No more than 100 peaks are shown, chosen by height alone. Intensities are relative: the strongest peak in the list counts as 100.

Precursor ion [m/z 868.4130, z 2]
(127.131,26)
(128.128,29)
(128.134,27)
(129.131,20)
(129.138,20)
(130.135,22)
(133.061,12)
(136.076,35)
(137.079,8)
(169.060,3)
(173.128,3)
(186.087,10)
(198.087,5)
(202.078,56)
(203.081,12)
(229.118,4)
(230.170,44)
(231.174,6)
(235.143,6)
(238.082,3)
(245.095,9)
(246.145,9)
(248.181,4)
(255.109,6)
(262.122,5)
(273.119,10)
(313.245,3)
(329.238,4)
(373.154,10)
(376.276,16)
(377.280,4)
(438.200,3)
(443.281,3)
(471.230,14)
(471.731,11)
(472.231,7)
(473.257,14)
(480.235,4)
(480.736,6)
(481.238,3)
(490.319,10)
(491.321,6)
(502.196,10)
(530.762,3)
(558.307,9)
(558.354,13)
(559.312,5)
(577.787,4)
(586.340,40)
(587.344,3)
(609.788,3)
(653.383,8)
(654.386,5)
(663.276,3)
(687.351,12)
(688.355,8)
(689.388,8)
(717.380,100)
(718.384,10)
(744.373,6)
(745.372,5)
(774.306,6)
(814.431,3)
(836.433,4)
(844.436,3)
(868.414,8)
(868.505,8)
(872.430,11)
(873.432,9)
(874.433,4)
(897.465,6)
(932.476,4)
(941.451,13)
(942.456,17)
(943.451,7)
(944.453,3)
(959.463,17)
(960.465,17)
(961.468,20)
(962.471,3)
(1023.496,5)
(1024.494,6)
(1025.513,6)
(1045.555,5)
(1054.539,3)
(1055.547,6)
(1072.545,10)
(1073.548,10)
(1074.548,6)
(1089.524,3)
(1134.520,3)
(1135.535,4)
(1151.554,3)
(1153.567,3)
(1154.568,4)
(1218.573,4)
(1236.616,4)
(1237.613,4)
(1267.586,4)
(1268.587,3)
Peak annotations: y1 133.06; y2 246.15; b2 473.26; b3 586.34; b4 717.38; b5 814.43; b6 961.47; b7 1089.52; b8 1218.57; y2-NH3 229.12; b6-CH4SO 897.47; b8-CH4SO 1154.57; a4 689.39; p(2+) 868.41; int. SGQ-H2O 255.11; int. SGQ 273.12; int. PM(ox)Q 373.15; int. PM(ox)QE 502.20; cleaved tag 230.17; tag reporter 127.13; tag reporter 128.13; tag reporter 128.13; tag reporter 129.13; tag reporter 129.14; tag reporter 130.14; cleaved tag 13C 231.17; b3 13C 587.34; b4 13C 718.38; b6 13C 962.47
Interpretation: (tmt)-ENIMPM(ox)QESGQLN
Confidence in the match: very high
Lower-ranked matches: -
Modified residues: a TMT 6/10/11-plex tag on the N-terminus and oxidation on M6; Mass error: -0.3 ppm; Cleavages seen: 9 of 12; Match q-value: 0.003; Protein: MBL fold metallo-hydrolase (EU348_02130, A0A411DI21); Residues: 154-166; Precursor neutral mass: 1734.811 Da; Cleavage: one end was not made by the enzyme; Order not fixed by the main ion series: E1-N2, S9-Q11

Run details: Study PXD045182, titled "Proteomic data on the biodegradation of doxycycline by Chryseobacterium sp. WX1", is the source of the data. Sample origin: Chryseobacterium sp. P567. Digestion: trypsin. Mass spectrometer Orbitrap Exploris 480, fragmentation HCD.